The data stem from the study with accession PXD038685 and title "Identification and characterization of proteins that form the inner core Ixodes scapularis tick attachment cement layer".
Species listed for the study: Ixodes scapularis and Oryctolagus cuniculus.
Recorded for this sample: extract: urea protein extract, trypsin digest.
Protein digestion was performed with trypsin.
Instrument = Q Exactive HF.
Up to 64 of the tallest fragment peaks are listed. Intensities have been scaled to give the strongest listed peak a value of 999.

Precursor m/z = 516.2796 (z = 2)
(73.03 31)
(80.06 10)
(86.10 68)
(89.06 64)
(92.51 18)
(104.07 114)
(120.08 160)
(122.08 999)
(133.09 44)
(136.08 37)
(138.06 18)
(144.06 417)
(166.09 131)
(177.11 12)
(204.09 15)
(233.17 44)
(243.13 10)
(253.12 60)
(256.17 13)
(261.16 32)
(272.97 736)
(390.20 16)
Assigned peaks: 166.09 is y(1), 253.12 is y(2), 261.16 is b(2), 390.20 is b(3), 233.17 is a(2), 86.10 is L/I immonium, 120.08 is F immonium, 136.08 is Y immonium
Putative peptide: FLEIIYSF, 0.55
Neutral mass: 1030.545 Da